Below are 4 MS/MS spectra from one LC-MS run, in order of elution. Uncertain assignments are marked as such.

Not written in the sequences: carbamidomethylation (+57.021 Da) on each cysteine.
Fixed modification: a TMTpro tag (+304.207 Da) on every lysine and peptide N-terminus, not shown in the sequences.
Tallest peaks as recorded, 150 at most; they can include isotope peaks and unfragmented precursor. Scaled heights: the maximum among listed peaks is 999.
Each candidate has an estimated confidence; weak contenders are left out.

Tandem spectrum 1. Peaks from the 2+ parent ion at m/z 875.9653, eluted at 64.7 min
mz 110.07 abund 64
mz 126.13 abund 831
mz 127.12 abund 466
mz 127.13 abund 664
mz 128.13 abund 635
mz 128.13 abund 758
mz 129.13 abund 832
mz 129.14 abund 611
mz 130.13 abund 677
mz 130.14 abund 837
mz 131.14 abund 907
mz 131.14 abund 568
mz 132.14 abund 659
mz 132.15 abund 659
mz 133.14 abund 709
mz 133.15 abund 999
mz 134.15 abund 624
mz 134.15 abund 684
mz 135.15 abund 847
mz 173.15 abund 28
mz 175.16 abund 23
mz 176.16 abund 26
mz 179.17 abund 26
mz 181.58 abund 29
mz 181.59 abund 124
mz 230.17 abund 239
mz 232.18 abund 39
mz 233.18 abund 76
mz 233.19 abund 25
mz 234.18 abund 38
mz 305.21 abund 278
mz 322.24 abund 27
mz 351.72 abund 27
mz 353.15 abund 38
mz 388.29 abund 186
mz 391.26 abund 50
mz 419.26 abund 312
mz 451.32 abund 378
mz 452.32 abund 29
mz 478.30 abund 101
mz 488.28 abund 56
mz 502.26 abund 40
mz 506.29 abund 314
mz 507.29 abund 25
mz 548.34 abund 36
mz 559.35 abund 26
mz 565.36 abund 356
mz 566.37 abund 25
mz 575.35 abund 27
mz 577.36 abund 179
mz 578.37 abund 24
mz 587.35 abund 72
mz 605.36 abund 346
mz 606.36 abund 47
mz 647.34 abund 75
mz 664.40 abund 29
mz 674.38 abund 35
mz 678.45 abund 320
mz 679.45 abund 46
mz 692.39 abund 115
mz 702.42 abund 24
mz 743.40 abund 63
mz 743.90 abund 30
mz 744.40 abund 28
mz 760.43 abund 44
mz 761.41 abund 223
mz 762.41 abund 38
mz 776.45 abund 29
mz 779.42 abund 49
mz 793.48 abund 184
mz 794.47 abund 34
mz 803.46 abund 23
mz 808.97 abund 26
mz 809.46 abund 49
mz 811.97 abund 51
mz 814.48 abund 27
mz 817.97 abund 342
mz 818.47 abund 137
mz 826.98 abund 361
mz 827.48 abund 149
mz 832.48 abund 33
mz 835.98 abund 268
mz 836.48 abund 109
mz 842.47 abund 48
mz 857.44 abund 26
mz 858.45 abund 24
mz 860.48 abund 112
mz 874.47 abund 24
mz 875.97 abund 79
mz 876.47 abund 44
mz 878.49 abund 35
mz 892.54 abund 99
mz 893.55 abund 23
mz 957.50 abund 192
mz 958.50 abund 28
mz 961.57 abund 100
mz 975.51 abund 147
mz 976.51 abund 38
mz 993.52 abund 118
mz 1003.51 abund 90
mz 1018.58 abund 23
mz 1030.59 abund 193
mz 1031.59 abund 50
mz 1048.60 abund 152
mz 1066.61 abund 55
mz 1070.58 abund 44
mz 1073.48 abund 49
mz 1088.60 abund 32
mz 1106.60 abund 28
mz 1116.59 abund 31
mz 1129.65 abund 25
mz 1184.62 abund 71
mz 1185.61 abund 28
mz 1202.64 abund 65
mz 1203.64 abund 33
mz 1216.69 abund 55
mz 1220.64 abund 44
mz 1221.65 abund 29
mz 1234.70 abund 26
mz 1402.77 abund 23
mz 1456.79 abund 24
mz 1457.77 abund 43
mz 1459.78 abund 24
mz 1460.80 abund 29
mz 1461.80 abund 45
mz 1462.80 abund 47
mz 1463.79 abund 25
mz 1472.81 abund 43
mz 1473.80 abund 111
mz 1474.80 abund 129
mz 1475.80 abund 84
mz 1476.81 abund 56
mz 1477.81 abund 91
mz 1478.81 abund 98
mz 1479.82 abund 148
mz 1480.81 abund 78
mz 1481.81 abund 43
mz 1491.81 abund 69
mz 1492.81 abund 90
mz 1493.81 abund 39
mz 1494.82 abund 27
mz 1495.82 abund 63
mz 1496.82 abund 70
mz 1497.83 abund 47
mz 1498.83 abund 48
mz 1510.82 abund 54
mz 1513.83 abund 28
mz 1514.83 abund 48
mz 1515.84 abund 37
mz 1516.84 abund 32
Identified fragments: 451.32 -> y1, 565.36 -> y2, 678.45 -> y3, 793.48 -> y4, 892.54 -> y5, 419.26 -> b1, 506.29 -> b2, 605.36 -> b3, 692.39 -> b4, 1073.48 -> b7, 548.34 -> y2-NH3, 776.45 -> y4-NH3, 961.57 -> y6-H3PO4, 1048.60 -> y7-H3PO4, 1234.70 -> y9-H3PO4, 488.28 -> b2-H2O, 587.35 -> b3-H2O, 674.38 -> b4-H2O, 761.41 -> b5-H3PO4, 860.48 -> b6-H3PO4, 975.51 -> b7-H3PO4, 1088.60 -> b8-H3PO4, 1202.64 -> b9-H3PO4, 391.26 -> a1, 478.30 -> a2, 577.36 -> a3, 664.40 -> a4, 826.98 -> precursor-H3PO4++, 875.97 -> precursor++, 305.21 -> cleaved tag, 126.13 -> reporter, 127.12 -> reporter, 127.13 -> reporter, 128.13 -> reporter, 128.13 -> reporter, 129.13 -> reporter, 129.14 -> reporter, 130.13 -> reporter, 130.14 -> reporter, 131.14 -> reporter, 131.14 -> reporter, 132.14 -> reporter, 132.15 -> reporter, 133.14 -> reporter, 133.15 -> reporter, 134.15 -> reporter, 134.15 -> reporter, 135.15 -> reporter, 452.32 -> y1 isotope, 507.29 -> b2 isotope, 566.37 -> y2 isotope, 578.37 -> a3 isotope, 606.36 -> b3 isotope, 679.45 -> y3 isotope, 762.41 -> b5-H3PO4 isotope, 794.47 -> y4 isotope, 827.48 -> precursor-H3PO4++ isotope, 876.47 -> precursor++ isotope, 893.55 -> y5 isotope, 976.51 -> b7-H3PO4 isotope, 1203.64 -> b9-H3PO4 isotope
Likeliest peptide: NSVSS(+79.97)VDINK - strong
Elemental formula: C59[13C]14H126N15[15N]4O27P | Theoretical neutral mass: 1749.9159 Da | Bond coverage: 9 of 9

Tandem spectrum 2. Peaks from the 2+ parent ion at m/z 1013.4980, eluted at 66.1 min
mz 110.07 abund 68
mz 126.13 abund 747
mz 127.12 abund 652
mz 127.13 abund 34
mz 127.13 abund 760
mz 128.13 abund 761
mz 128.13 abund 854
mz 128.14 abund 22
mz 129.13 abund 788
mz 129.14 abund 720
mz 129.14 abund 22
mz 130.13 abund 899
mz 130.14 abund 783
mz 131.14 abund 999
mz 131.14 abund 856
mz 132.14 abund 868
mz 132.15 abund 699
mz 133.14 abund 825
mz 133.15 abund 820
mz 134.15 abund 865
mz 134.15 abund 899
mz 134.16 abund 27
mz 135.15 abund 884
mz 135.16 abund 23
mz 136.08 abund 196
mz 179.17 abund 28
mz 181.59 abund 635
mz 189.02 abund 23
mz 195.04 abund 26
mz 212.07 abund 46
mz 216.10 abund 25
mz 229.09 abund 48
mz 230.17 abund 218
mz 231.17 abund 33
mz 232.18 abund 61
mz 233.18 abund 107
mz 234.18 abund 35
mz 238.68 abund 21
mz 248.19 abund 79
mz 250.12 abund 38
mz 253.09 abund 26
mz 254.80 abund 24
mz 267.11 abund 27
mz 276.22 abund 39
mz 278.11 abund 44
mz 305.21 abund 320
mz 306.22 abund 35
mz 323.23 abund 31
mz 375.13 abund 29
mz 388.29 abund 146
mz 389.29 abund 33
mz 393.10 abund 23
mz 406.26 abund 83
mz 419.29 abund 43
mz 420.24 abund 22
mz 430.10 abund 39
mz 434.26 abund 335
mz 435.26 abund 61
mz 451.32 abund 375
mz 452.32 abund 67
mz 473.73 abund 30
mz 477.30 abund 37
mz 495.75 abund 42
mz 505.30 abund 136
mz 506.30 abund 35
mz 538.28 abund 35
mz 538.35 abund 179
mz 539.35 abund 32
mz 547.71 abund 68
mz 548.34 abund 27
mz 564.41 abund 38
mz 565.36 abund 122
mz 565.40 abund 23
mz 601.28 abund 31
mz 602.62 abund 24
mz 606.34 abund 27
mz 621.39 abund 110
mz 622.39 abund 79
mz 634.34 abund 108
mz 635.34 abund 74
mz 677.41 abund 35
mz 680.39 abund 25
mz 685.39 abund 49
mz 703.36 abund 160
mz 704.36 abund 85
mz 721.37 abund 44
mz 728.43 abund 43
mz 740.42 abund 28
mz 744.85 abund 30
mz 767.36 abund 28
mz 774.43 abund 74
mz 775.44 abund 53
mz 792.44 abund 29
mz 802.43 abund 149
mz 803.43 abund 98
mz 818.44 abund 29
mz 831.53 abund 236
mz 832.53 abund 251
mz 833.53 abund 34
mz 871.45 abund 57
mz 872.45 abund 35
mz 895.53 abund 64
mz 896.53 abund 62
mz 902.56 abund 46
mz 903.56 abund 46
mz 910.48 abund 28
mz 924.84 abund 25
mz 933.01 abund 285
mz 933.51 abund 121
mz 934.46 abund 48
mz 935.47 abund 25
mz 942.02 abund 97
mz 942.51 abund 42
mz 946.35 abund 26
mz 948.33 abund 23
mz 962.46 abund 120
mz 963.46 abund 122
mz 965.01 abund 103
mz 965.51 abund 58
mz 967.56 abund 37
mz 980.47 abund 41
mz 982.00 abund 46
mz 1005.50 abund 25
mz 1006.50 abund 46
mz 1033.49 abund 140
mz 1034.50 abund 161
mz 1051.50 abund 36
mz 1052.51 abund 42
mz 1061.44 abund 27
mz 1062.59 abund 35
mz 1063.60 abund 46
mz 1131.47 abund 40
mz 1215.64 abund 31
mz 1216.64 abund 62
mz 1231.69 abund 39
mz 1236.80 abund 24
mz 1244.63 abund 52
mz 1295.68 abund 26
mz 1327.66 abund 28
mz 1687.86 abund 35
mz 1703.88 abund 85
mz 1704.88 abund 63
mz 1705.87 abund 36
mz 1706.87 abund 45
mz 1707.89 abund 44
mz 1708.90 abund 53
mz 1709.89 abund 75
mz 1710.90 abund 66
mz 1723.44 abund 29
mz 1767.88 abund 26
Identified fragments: 451.32 -> y1, 538.35 -> y2, 685.39 -> y3, 895.53 -> y5, 434.26 -> b1, 505.30 -> b2, 634.34 -> b3, 1131.47 -> b7, 621.39 -> y3-CH4SO, 831.53 -> y5-CH4SO, 902.56 -> y6-CH4SO, 1062.59 -> y7-CH4SO, 703.36 -> b4-H3PO4, 802.43 -> b5-H3PO4, 962.46 -> b6-H3PO4, 1033.49 -> b7-H3PO4, 406.26 -> a1, 477.30 -> a2, 606.34 -> a3, 305.21 -> cleaved tag, 126.13 -> reporter, 127.12 -> reporter, 127.13 -> reporter, 127.13 -> reporter, 128.13 -> reporter, 128.13 -> reporter, 128.14 -> reporter, 129.13 -> reporter, 129.14 -> reporter, 129.14 -> reporter, 130.13 -> reporter, 130.14 -> reporter, 131.14 -> reporter, 131.14 -> reporter, 132.14 -> reporter, 132.15 -> reporter, 133.14 -> reporter, 133.15 -> reporter, 134.15 -> reporter, 134.15 -> reporter, 134.16 -> reporter, 135.15 -> reporter, 135.16 -> reporter, 306.22 -> cleaved tag isotope, 435.26 -> b1 isotope, 452.32 -> y1 isotope, 506.30 -> b2 isotope, 539.35 -> y2 isotope, 622.39 -> y3-CH4SO isotope, 635.34 -> b3 isotope, 704.36 -> b4-H3PO4 isotope, 803.43 -> b5-H3PO4 isotope, 832.53 -> y5-CH4SO isotope, 833.53 -> y5-CH4SO 2nd isotope, 896.53 -> y5 isotope, 903.56 -> y6-CH4SO isotope, 963.46 -> b6-H3PO4 isotope, 1034.50 -> b7-H3PO4 isotope, 1063.60 -> y7-CH4SO isotope
Likeliest peptide: EAES(+79.97)VCAPIM(+15.99)SK - very strong
Elemental formula: C70[13C]14H143N16[15N]4O30PS2 | Theoretical neutral mass: 2024.9809 Da | Bond coverage: 7 of 11 | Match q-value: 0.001

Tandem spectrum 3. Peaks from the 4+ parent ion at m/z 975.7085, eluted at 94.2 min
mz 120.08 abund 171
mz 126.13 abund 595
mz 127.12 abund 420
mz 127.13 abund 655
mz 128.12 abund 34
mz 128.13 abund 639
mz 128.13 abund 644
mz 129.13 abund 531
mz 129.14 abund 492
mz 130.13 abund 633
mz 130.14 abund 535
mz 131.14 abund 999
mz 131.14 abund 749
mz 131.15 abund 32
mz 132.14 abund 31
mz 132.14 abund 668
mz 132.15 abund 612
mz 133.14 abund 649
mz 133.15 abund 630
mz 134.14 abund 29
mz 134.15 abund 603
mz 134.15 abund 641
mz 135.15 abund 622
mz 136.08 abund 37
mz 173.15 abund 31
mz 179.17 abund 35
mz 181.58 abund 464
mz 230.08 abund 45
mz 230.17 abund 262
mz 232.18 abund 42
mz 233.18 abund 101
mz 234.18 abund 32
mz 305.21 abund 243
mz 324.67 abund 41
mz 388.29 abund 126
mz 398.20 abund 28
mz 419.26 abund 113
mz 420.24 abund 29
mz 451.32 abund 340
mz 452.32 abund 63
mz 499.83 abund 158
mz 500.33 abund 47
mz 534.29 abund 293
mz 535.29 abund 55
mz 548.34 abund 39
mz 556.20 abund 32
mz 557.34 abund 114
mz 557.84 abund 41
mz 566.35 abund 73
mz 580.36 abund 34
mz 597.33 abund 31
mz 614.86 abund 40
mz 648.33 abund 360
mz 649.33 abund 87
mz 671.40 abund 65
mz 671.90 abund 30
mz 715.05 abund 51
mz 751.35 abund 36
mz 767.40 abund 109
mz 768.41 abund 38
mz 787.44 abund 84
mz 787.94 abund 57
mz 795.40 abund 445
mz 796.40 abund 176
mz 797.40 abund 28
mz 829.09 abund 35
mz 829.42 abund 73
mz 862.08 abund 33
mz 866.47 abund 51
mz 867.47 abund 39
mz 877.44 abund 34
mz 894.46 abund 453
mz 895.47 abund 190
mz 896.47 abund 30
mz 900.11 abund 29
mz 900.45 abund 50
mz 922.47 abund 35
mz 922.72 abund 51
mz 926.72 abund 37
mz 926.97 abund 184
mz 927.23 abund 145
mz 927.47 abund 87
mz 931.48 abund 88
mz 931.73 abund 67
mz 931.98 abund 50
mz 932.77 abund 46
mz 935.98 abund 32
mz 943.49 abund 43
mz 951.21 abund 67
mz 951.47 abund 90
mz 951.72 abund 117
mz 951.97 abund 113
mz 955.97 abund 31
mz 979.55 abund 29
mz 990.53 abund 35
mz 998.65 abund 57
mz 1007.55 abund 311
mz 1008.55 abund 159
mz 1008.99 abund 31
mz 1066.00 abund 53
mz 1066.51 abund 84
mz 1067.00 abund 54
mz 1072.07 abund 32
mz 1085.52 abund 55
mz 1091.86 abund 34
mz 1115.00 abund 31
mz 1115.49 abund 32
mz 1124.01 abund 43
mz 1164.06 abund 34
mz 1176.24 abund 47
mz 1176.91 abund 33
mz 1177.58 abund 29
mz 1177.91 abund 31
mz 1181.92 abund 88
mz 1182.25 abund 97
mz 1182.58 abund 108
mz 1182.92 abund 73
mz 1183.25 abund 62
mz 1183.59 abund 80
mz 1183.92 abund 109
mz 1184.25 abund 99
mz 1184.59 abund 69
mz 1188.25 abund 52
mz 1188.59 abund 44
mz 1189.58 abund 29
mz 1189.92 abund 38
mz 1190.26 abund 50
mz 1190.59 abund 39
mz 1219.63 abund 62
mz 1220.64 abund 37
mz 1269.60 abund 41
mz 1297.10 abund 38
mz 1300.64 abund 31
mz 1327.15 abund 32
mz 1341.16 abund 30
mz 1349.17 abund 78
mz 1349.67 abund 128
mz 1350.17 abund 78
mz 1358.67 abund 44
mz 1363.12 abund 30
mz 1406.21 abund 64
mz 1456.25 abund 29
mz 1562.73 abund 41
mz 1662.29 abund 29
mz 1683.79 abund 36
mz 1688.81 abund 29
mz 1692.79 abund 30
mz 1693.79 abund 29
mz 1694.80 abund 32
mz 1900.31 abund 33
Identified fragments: 451.32 -> y1, 566.35 -> y2, 998.65 -> y3, 499.83 -> y3++, 557.34 -> y4++, 614.86 -> y5++, 671.40 -> y6++, 1683.79 -> y22++, 419.26 -> b1, 534.29 -> b2, 648.33 -> b3, 795.40 -> b4, 894.46 -> b5, 1007.55 -> b6, 1219.63 -> b8, 1562.73 -> b11, 1115.00 -> b16++, 548.34 -> y2-H2O, 787.44 -> y8-H3PO4++, 877.44 -> b5-NH3, 990.53 -> b6-NH3, 1066.00 -> b16-H3PO4++, 767.40 -> a4, 866.47 -> a5, 979.55 -> a6, 951.21 -> precursor-H3PO4++++, 230.08 -> DN internal, 556.20 -> PDNND internal, 120.08 -> immonium F, 136.08 -> immonium Y, 305.21 -> cleaved tag, 126.13 -> reporter, 127.12 -> reporter, 127.13 -> reporter, 128.12 -> reporter, 128.13 -> reporter, 128.13 -> reporter, 129.13 -> reporter, 129.14 -> reporter, 130.13 -> reporter, 130.14 -> reporter, 131.14 -> reporter, 131.14 -> reporter, 131.15 -> reporter, 132.14 -> reporter, 132.14 -> reporter, 132.15 -> reporter, 133.14 -> reporter, 133.15 -> reporter, 134.14 -> reporter, 134.15 -> reporter, 134.15 -> reporter, 135.15 -> reporter, 452.32 -> y1 isotope, 500.33 -> y3++ isotope, 535.29 -> b2 isotope, 557.84 -> y4++ isotope, 649.33 -> b3 isotope, 671.90 -> y6++ isotope, 768.41 -> a4 isotope, 787.94 -> y8-H3PO4++ isotope, 796.40 -> b4 isotope, 797.40 -> b4 2nd isotope, 867.47 -> a5 isotope, 895.47 -> b5 isotope, 896.47 -> b5 2nd isotope, 951.47 -> precursor-H3PO4++++ isotope, 951.72 -> precursor-H3PO4++++ 2nd isotope, 951.97 -> precursor-H3PO4++++ 3rd isotope, 1008.55 -> b6 isotope, 1066.51 -> b16-H3PO4++ isotope, 1067.00 -> b16-H3PO4++ 2nd isotope, 1115.49 -> b16++ isotope, 1220.64 -> b8 isotope
Likeliest peptide: NDNFVLPDNNDEVRS(+79.97)DYS(+79.97)IDDKDK - strong
Elemental formula: C142[13C]21H256N36[15N]6O63P2 | Theoretical neutral mass: 3898.8121 Da | Bond coverage: 15 of 23

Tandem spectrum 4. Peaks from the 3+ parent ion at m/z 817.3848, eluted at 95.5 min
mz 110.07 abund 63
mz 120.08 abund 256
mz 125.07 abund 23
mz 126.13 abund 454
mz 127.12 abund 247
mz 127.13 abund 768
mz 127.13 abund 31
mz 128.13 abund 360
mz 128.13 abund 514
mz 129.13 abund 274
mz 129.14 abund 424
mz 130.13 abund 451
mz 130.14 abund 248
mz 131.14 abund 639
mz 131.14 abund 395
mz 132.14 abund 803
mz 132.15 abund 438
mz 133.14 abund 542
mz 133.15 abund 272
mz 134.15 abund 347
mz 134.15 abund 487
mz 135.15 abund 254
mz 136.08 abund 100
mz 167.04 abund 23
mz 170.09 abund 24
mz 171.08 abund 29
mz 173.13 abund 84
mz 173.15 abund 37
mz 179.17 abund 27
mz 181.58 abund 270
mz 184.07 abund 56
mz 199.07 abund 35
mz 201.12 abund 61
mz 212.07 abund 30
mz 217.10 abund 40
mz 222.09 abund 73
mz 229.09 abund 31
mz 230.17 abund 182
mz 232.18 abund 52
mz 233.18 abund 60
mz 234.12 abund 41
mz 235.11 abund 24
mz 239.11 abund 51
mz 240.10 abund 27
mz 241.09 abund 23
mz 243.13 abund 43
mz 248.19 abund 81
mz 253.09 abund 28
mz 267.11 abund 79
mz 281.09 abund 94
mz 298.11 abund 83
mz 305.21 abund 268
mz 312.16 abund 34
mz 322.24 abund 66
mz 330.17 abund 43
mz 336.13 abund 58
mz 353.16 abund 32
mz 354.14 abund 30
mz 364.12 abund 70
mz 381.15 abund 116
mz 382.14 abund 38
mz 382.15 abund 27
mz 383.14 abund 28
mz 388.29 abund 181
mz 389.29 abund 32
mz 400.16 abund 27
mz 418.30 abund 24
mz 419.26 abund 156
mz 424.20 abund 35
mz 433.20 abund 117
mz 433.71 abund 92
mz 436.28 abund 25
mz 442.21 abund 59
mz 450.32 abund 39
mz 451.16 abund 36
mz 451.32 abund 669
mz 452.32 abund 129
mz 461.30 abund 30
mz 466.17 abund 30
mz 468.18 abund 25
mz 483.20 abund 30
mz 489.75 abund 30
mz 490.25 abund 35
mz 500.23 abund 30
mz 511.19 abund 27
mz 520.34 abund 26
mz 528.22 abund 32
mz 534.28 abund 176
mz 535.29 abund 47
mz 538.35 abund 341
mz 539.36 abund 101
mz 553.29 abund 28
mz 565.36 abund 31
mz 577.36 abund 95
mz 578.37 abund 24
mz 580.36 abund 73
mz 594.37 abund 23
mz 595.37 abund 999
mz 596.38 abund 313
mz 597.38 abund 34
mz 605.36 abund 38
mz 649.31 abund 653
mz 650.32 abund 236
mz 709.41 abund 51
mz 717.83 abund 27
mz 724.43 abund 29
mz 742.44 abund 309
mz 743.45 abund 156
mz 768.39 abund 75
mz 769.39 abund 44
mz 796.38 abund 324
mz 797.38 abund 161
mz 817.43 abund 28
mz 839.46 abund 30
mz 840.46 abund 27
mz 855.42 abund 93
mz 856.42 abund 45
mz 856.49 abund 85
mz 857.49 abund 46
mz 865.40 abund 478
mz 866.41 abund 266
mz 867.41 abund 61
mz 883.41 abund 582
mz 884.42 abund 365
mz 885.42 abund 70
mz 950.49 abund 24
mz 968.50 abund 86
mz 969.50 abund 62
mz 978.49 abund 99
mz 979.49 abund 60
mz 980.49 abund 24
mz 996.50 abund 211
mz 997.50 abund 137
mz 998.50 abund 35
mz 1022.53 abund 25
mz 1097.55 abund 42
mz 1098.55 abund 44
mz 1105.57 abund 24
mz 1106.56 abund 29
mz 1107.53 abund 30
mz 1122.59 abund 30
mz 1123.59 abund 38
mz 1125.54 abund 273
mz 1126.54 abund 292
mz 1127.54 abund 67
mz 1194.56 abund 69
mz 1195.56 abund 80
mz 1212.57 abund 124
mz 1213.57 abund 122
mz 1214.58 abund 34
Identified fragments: 451.32 -> y1, 538.35 -> y2, 595.37 -> y3, 742.44 -> y4, 856.49 -> y5, 419.26 -> b1, 534.28 -> b2, 649.31 -> b3, 796.38 -> b4, 883.41 -> b5, 996.50 -> b6, 1125.54 -> b7, 1212.57 -> b8, 520.34 -> y2-H2O, 577.36 -> y3-H2O, 724.43 -> y4-H2O, 839.46 -> y5-NH3, 865.40 -> b5-H2O, 978.49 -> b6-H2O, 1107.53 -> b7-H2O, 1194.56 -> b8-H2O, 768.39 -> a4, 855.42 -> a5, 968.50 -> a6, 1097.55 -> a7, 173.13 -> SL-CO internal, 201.12 -> SL internal, 217.10 -> FS-H2O internal, 229.09 -> NN internal, 235.11 -> FS internal, 243.13 -> LE internal, 312.16 -> SLE-H2O internal, 330.17 -> SLE internal, 120.08 -> immonium F, 305.21 -> cleaved tag, 126.13 -> reporter, 127.12 -> reporter, 127.13 -> reporter, 127.13 -> reporter, 128.13 -> reporter, 128.13 -> reporter, 129.13 -> reporter, 129.14 -> reporter, 130.13 -> reporter, 130.14 -> reporter, 131.14 -> reporter, 131.14 -> reporter, 132.14 -> reporter, 132.15 -> reporter, 133.14 -> reporter, 133.15 -> reporter, 134.15 -> reporter, 134.15 -> reporter, 135.15 -> reporter, 452.32 -> y1 isotope, 535.29 -> b2 isotope, 539.36 -> y2 isotope, 578.37 -> y3-H2O isotope, 596.38 -> y3 isotope, 597.38 -> y3 2nd isotope, 650.32 -> b3 isotope, 743.45 -> y4 isotope, 769.39 -> a4 isotope, 797.38 -> b4 isotope, 840.46 -> y5-NH3 isotope, 856.42 -> a5 isotope, 857.49 -> y5 isotope, 866.41 -> b5-H2O isotope, 867.41 -> b5-H2O 2nd isotope, 884.42 -> b5 isotope, 885.42 -> b5 2nd isotope, 969.50 -> a6 isotope, 979.49 -> b6-H2O isotope, 980.49 -> b6-H2O 2nd isotope, 997.50 -> b6 isotope, 998.50 -> b6 2nd isotope, 1098.55 -> a7 isotope, 1126.54 -> b7 isotope, 1127.54 -> b7 2nd isotope, 1195.56 -> b8-H2O isotope, 1213.57 -> b8 isotope, 1214.58 -> b8 2nd isotope
Likeliest peptide: NDDFSLESTS(+79.97)NNFGSK - moderate; else NDDFSLEST(+79.97)SNNFGSK - very weak; else NDDFSLES(+79.97)TSNNFGSK - very weak
The fragments leave the site open.

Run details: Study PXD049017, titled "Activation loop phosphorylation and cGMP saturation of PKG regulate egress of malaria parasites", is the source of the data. The sample was prepared from Plasmodium falciparum 3D7. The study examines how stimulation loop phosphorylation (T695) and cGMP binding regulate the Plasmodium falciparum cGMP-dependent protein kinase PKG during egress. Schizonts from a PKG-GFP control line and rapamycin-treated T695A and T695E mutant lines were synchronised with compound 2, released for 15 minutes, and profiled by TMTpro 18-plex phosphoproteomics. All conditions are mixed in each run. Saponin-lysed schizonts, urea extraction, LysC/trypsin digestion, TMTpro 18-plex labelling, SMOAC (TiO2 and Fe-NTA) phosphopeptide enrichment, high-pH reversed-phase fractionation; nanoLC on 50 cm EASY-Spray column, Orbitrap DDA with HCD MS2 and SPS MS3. Recorded for this sample: strain: 3D7; material: schizonts; treatment: compound 2 for 2 h then washout for 15 min; extract: phosphopeptides (SMOAC TiO2 and Fe-NTA), high pH reversed-phase fraction; tmt mix: PKG-GFP control, pkg T695A and pkg T695E lines (rapamycin treated), 3 biological x 2 technical replicates; fraction: 4. Digestion was done with trypsin. Spectra were recorded on Orbitrap Eclipse using HCD fragmentation.